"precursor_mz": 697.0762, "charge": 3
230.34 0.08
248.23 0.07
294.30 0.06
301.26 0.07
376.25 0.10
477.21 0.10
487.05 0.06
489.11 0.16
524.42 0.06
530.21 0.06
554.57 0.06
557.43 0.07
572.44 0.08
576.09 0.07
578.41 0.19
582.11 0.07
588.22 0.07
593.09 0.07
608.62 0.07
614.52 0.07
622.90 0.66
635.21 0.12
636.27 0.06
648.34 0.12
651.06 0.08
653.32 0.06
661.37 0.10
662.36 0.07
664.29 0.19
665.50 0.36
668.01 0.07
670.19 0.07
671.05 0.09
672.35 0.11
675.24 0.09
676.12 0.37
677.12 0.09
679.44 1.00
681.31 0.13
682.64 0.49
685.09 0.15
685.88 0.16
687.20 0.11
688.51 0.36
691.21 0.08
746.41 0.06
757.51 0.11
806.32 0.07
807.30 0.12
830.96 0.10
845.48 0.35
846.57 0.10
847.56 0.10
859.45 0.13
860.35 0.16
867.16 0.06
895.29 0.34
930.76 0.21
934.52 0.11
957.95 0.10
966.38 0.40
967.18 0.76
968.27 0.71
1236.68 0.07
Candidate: [TMT6plex]-AAGFK[Acetyl]TSPGRPLGTTK[TMT6plex] (0.99)
PTMs: a TMT 6/10/11-plex tag on the N-terminus, acetylation on K5 and a TMT 6/10/11-plex tag on K16; Formula: C88[13C]8H159N23[15N]2O26; Monoisotopic mass: 2088.2097 Da; Error: -1.4 ppm; Intensity explained: 27%; Bonds covered: 10 of 15; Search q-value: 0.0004; Protein: UPF0461 protein C5orf24 (C5orf24, Q7Z6I8); Location: 115-130; Organism: Homo sapiens; Residues the ladder does not order: T6-S7, P8-R10, P11-L12, G13-T14
Peak labels: y1+ at 376.25, y2+ at 477.21, y4+ at 635.21, y6+ at 845.48, y11++ at 672.35, y12++ at 757.51, y13++ at 830.96, y13+++ at 554.57, y14++ at 859.45, y15++ at 895.29, b1+ at 301.26, b5+ at 746.41, b7+ at 934.52, b10++ at 622.90, b14++ at 807.30, y3+ or y9++ at 578.41, parent-H2O+++ at 691.21, y4+ M+1 at 636.27, y6+ M+1 at 846.57

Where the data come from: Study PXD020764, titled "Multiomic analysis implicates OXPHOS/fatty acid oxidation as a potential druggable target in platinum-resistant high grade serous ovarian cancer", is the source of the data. The sample was sourced from Homo sapiens. The sample: material: cells; health: high grade serous ovarian cancer; extract: acetyl-lysine peptide enrichment (acetylome); multiplexed conditions: cell line pairs (platinum-sensitive and resistant), carboplatin 8 h, 24 h or vehicle, plus bridge channel. Digestion protease: trypsin. The instrument in this experiment was Orbitrap Fusion; ions were fragmented by CID. Fragment m/z values are accurate only to about 0.5.